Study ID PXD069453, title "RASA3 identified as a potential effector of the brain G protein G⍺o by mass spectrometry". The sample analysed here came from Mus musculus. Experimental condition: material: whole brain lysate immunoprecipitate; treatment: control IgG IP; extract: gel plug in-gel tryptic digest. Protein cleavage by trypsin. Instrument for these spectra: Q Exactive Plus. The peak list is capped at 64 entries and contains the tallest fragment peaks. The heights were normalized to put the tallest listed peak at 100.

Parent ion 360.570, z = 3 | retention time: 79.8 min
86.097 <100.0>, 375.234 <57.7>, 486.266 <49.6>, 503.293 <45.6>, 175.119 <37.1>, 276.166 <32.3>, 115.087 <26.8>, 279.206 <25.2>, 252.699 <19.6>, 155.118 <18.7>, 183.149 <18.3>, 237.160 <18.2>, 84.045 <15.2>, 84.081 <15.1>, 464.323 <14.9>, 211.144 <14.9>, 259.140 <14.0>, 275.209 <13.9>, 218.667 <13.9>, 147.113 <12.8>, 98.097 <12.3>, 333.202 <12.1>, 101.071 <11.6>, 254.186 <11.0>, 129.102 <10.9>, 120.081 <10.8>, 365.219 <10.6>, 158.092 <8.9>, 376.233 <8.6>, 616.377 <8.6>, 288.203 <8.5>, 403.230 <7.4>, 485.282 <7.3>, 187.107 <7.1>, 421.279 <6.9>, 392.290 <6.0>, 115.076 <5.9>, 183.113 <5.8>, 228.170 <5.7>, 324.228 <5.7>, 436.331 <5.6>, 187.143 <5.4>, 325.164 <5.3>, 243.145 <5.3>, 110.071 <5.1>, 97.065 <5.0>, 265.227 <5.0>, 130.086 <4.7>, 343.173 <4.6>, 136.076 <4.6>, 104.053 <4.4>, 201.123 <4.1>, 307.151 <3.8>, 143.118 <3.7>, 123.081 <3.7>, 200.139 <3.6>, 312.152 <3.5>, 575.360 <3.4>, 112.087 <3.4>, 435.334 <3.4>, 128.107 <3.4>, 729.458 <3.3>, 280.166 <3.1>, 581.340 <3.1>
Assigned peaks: y1 +R 175.119 | y2 +T 276.166 | y3 +V 375.234 | y4 +Q 503.293 | y5 +L 616.377 | y6 +L 729.458 | b2 +[Delta:H(2)C(2)]-VK 254.186 | b4 +PL 464.323 | y1-NH3 158.092 | y2-NH3 259.140 | y4-H2O 485.282 | y4-NH3 486.266 | y4-H2O++ 243.145 | b2-NH3 237.160 | a1 98.097 | a4 436.331 | internal VT-H2O 183.113 | internal PL-CO 183.149 | internal VT 201.123 | internal PL 211.144 | internal PLL 324.228 | imm(Q-NH3) 84.045 | imm(K-NH3) 84.081 | imm(L/I) 86.097 | imm(Q) 101.071 | imm(R-NH3) 112.087
Candidate peptides:
1. [Delta:H(2)C(2)]-VKPLLQVTR (fairly high)
Bond coverage: 7 of 8
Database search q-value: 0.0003
Neutral mass: 1078.688 Da
Residues the ladder does not order: V1-K2